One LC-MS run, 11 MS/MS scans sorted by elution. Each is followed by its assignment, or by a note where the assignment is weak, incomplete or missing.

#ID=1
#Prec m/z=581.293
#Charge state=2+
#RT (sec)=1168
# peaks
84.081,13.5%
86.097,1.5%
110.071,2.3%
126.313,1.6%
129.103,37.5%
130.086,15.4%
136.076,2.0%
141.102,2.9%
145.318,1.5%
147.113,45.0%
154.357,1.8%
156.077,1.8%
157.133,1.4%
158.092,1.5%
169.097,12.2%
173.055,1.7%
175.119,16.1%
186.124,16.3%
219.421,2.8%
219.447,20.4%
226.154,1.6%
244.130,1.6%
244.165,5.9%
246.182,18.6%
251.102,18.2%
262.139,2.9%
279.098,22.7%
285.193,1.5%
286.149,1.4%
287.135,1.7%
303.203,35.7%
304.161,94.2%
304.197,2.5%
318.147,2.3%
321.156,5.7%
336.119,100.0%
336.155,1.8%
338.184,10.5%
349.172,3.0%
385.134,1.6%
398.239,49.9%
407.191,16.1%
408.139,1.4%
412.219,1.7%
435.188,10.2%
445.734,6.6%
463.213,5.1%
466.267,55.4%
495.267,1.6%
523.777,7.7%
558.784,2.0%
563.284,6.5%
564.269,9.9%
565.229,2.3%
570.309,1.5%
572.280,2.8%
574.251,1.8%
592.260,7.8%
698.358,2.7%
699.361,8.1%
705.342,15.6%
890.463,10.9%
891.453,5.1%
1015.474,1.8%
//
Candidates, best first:
1) DGVK(cam)IENSDK: 75%
Ion assignments: 84.081 immonium K-NH3; 86.097 immonium L/I; 129.103 y1-H2O; 130.086 y1-NH3; 147.113 y1; 173.055 b2; 244.130 a3; 262.139 y2; 349.172 y3; 445.734 y7^2+; 463.213 y4; 495.267 y8^2+; 523.777 y9^2+; 572.280 precursor-H2O^2+; 574.251 y5-H2O; 592.260 y5; 699.361 b6; 705.342 y6; 890.463 y7; 1015.474 b9

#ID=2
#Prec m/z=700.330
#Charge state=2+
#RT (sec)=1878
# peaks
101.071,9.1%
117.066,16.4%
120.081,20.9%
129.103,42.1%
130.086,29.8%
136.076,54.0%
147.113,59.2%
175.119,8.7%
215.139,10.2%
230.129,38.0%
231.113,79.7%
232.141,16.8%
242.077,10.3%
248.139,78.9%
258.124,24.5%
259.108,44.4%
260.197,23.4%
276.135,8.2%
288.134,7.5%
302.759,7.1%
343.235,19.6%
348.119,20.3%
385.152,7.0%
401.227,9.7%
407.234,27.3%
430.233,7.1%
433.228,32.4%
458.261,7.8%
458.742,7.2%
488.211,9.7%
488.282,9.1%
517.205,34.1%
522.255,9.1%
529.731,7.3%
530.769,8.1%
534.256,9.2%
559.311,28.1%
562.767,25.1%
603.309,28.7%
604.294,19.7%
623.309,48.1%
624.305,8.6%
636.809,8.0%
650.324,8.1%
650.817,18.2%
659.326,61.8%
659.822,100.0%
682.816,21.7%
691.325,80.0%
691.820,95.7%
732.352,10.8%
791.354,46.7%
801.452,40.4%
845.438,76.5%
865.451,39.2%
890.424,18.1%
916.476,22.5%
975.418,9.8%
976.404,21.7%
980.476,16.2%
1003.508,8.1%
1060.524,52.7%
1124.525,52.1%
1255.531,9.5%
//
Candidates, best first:
1) QFGSDGK(cam)TDM(ox)LK: 75%
Ion assignments: 101.071 a1; 120.081 immonium F; 129.103 y1-H2O; 130.086 y1-NH3; 147.113 y1; 248.139 a2; 258.124 b2-H2O; 259.108 b2-NH3; 260.197 y2; 276.135 b2; 343.235 y3-CH4SO; 401.227 y7-CH4SO^2+; 407.234 y3; 433.228 y7^2+; 458.261 y4-CH4SO; 488.211 b9-H2O^2+; 517.205 b5-H2O; 522.255 y4; 530.769 y10-CH4SO^2+; 534.256 y9^2+; 559.311 y5-CH4SO; 562.767 y10^2+; 623.309 y5; 691.325 precursor-H2O^2+; 691.820 precursor-NH3^2+; 801.452 y7-CH4SO; 865.451 y7; 916.476 y8-CH4SO; 975.418 b9-H2O; 976.404 b9-NH3; 980.476 y8; 1003.508 y9-CH4SO; 1060.524 y10-CH4SO; 1124.525 y10

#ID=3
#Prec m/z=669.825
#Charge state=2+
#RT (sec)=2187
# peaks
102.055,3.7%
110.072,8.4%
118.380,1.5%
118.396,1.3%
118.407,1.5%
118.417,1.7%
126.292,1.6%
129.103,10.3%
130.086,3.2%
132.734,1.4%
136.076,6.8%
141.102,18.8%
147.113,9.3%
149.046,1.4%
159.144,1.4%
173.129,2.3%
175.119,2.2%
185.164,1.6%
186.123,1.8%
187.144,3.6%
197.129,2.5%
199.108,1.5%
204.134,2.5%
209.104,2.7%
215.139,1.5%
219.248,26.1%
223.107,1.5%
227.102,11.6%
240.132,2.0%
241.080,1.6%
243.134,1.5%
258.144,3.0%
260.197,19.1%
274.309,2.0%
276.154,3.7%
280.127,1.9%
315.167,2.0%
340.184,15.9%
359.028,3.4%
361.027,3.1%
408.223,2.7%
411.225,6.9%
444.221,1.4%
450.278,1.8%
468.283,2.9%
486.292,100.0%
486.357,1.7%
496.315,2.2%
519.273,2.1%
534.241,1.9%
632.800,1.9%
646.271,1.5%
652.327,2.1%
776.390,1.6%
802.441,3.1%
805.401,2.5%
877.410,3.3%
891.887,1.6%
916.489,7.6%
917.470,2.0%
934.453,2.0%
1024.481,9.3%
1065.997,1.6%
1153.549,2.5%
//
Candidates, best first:
1) K(cam)EFTLEEEEK: 35%
Ion assignments: 102.055 immonium E; 129.103 y1-H2O; 130.086 y1-NH3; 147.113 y1; 258.144 y2-H2O; 276.154 y2; 315.167 b2; 444.221 b3-H2O; 534.241 y4; 805.401 b6; 877.410 y7; 934.453 b7; 1024.481 y8

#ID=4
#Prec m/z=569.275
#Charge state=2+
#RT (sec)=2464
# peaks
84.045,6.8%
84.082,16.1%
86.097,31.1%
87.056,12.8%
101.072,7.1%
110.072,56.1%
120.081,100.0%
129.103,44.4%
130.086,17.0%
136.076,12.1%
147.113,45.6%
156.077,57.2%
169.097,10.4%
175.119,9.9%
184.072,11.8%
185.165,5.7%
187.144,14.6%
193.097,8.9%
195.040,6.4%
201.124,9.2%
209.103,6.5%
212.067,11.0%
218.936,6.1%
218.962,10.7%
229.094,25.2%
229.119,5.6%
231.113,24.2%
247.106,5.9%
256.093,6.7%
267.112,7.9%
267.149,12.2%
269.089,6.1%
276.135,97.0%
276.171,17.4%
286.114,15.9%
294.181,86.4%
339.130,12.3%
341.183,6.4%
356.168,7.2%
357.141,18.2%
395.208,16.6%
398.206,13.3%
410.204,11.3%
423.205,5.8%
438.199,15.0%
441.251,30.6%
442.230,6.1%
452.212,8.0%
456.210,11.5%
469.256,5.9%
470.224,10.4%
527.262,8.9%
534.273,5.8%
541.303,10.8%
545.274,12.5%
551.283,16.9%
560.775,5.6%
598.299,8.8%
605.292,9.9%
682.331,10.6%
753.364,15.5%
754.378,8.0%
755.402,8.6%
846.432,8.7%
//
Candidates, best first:
1) NNGVAHFLEH: 99%
Ion assignments: 84.045 immonium E-H2O; 86.097 immonium L/I; 87.056 a1; 110.072 immonium H; 120.081 immonium F; 156.077 y1; 212.067 b2-NH3; 229.094 b2; 267.112 y2-H2O; 269.089 b3-NH3; 286.114 b3; 398.206 y3; 469.256 int. AHFL; 527.262 y4-H2O; 545.274 y4; 682.331 y5; 753.364 y6

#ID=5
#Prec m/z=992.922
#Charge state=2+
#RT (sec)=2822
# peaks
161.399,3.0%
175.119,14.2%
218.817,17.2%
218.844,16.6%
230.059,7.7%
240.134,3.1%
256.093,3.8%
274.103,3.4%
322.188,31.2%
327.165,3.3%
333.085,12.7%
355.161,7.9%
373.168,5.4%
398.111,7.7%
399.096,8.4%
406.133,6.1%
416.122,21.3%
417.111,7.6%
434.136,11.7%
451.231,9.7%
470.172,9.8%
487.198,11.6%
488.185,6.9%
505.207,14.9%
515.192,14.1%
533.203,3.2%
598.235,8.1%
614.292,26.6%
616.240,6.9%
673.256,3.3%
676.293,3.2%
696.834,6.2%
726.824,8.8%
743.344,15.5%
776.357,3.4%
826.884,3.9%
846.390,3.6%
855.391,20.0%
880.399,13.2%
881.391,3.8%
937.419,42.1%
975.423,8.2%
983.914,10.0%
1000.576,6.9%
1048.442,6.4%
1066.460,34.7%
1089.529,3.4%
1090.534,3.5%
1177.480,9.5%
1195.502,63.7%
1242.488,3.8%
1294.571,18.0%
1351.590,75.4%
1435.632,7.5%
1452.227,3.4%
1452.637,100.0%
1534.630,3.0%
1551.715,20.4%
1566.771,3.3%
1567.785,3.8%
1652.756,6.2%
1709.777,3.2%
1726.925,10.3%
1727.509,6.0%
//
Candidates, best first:
1) C(cam)N(deam)GTVTGVEEGHEYEFR: 99%
Ion assignments: 175.119 y1; 256.093 int. N(deam)GT-H2O; 274.103 int. N(deam)GT; 322.188 y2; 333.085 b3; 416.122 b4-H2O; 417.111 b4-NH3; 434.136 b4; 451.231 y3; 505.207 a5; 515.192 b5-H2O; 533.203 b5; 614.292 y4; 616.240 b6-H2O; 673.256 b7-H2O; 676.293 y11^2+; 726.824 y12^2+; 743.344 y5; 776.357 y13^2+; 826.884 y14^2+; 846.390 y15-H2O^2+; 855.391 y15^2+; 880.399 y6; 937.419 y7; 983.914 precursor-H2O^2+; 1066.460 y8; 1177.480 y9-H2O; 1195.502 y9; 1294.571 y10; 1351.590 y11; 1452.637 y12; 1534.630 b14; 1551.715 y13; 1652.756 y14; 1709.777 y15

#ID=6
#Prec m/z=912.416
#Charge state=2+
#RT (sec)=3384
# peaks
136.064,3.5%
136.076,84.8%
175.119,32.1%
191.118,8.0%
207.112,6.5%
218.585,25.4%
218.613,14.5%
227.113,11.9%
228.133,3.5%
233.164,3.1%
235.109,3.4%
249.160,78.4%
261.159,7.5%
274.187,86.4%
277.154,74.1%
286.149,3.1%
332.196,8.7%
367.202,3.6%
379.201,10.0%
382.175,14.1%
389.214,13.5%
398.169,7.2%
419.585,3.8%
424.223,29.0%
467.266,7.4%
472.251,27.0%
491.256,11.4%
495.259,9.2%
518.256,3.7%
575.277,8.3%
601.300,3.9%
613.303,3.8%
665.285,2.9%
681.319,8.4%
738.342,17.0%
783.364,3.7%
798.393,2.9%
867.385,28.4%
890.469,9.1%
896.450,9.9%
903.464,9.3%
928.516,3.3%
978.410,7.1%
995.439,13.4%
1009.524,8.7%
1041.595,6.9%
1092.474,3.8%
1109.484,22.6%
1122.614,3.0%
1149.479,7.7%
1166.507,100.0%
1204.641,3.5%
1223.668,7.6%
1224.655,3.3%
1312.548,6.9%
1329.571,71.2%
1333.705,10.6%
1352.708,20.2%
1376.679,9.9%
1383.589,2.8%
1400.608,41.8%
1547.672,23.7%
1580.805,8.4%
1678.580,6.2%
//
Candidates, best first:
1) YLFAYGNQEYE(cam)DVR: 65%
2) YLFAYGNQE(cam)YEDVR: 10%
The peaks do not settle the modification site.
Ion assignments (best match): 136.076 immonium Y; 175.119 y1; 207.112 int. AY-CO; 233.164 int. LF-CO; 235.109 int. AY; 249.160 a2; 261.159 int. LF; 274.187 y2; 277.154 b2; 332.196 int. LFA; 382.175 int. FAY; 389.214 y3; 424.223 b3; 467.266 a4; 495.259 b4; 575.277 y4; 665.285 y10^2+; 738.342 y5; 867.385 y6; 978.410 y7-NH3; 995.439 y7; 1109.484 y8; 1149.479 y9-NH3; 1166.507 y9; 1312.548 y10-NH3; 1329.571 y10; 1383.589 y11-NH3; 1400.608 y11; 1547.672 y12

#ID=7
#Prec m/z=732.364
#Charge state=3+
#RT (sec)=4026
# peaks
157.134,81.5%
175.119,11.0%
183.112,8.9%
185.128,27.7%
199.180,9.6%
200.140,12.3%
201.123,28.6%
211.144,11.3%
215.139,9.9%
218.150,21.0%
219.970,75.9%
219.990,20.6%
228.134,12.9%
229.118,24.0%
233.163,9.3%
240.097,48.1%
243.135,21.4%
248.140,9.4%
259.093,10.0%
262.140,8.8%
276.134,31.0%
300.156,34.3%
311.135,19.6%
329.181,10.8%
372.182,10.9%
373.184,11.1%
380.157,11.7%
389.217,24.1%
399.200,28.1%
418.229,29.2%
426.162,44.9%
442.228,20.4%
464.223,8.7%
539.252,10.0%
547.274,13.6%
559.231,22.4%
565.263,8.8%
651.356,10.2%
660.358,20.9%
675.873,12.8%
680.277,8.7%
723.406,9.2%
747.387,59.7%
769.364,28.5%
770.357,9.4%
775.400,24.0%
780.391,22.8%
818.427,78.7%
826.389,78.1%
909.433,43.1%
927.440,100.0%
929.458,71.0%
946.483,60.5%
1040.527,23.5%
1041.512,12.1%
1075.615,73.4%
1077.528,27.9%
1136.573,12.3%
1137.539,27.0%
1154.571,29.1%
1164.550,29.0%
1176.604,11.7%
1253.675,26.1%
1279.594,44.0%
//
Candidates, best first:
1) QQADILEELNLTGPLC(cam)HDK isolated at M+1: 95%
Ion assignments: 240.097 b2-NH3; 262.140 y2; 300.156 int. ADI; 311.135 b3-NH3; 329.181 int. NLT; 399.200 y3; 426.162 b4-NH3; 464.223 y8^2+; 539.252 b5-NH3; 559.231 y4; 769.364 y6; 780.391 b7-H2O; 826.389 y7; 909.433 b8-H2O; 927.440 b8; 1040.527 b9; 1137.539 b10-NH3; 1154.571 b10

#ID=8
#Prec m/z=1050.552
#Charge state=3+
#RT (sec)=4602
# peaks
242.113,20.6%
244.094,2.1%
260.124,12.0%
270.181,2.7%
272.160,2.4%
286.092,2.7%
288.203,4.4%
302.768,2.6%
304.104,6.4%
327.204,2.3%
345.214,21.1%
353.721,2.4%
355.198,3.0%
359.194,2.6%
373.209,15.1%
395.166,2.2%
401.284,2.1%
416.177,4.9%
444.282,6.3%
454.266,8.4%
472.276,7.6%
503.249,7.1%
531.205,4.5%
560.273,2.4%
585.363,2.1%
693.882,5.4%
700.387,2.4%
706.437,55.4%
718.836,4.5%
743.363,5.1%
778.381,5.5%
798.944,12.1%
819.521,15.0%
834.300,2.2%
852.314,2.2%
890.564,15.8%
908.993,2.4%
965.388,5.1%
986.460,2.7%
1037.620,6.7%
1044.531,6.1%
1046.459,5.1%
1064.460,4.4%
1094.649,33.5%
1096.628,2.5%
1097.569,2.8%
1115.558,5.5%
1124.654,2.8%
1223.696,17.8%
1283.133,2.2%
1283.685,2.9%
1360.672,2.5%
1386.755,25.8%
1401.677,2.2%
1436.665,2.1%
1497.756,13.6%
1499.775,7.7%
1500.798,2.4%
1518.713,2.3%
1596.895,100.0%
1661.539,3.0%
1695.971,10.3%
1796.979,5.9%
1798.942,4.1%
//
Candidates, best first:
1) IISGNVC(cam)GLPQLHKLRQDNC(cam)GLYSHIR isolated at M+1: 60%
Ion assignments: 288.203 y2; 503.249 y8^2+; 560.273 y9^2+; 1044.531 precursor-NH3^3+; 1283.133 y21^2+; 1500.798 b14-NH3; 1518.713 y12

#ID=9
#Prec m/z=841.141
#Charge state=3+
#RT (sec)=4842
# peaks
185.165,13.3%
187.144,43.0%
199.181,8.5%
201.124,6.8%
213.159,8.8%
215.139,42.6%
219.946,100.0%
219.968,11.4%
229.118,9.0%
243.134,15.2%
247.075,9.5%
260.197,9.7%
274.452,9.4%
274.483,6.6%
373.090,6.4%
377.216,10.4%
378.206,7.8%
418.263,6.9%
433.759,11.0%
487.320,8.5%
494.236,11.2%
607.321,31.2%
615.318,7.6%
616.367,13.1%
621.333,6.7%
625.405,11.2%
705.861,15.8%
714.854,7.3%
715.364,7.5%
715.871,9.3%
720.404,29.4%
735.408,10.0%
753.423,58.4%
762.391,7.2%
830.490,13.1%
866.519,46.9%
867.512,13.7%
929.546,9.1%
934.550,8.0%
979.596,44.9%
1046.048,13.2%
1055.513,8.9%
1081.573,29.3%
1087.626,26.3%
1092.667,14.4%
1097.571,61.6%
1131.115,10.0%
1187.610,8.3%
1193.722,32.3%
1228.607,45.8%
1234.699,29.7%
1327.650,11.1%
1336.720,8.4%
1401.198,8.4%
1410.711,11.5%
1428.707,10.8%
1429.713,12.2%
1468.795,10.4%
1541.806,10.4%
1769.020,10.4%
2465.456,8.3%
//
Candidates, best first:
1) ELIIRPDMEMVTIILHEGAVIK isolated at M+1: 99%
Ion assignments: 185.165 int. VI-CO; 201.124 int. VT; 213.159 int. VI; 215.139 a2; 243.134 b2; 247.075 int. DM; 260.197 y2; 377.216 y7^2+; 433.759 y8^2+; 487.320 y5; 616.367 y6; 625.405 b5; 705.861 b12-H2O^2+; 714.854 b12^2+; 735.408 y7-H2O; 753.423 y7; 762.391 b13-H2O^2+; 866.519 y8; 979.596 y9; 1046.048 b18^2+; 1081.573 b19^2+; 1092.667 y10; 1097.571 b9; 1131.115 b20^2+; 1193.722 y11; 1228.607 b10; 1410.711 b12-H2O; 1428.707 b12; 1429.713 b12 isotope; 1541.806 b13

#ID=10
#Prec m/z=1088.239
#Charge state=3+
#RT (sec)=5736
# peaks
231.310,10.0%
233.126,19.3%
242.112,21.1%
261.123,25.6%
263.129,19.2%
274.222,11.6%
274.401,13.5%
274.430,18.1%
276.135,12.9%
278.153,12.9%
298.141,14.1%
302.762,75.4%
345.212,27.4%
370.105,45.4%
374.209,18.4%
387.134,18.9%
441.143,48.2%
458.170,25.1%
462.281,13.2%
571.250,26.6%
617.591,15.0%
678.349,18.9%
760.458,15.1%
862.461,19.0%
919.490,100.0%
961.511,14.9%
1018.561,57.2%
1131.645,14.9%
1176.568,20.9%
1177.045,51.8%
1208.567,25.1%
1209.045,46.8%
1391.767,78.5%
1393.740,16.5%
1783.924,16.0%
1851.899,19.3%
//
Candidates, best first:
1) STAEAFQILISHALGDAGSPYLVGAISEAIMK isolated at M+2: 90%
Ion assignments: 242.112 b3-H2O; 261.123 y2-NH3; 276.135 int. FQ; 278.153 y2; 374.209 y3-NH3; 462.281 y4; 678.349 y6; 862.461 y8; 919.490 y9; 961.511 b9; 1018.561 y10; 1131.645 y11; 1391.767 y13; 1851.899 b19-H2O

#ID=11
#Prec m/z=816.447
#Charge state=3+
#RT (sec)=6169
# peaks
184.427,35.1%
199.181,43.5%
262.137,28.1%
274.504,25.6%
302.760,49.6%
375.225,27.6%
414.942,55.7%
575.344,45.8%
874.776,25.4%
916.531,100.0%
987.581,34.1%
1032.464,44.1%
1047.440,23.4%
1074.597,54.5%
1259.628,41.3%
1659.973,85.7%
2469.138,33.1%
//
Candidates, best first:
1) LLPTM(ox)SILDEELSAVIESLLDK isolated at M+2: 90%
Ion assignments: 199.181 a2; 262.137 y2; 375.225 y3; 575.344 y5; 916.531 y8; 987.581 y9; 1074.597 y10

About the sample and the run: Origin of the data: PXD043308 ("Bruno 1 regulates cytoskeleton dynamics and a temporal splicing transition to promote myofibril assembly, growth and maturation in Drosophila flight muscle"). Sampled organism(s): Drosophila melanogaster. Conditions of this sample: material: flight muscle. Digestion: trypsin. Instrument used: Q Exactive HF. Fragmentation used: HCD.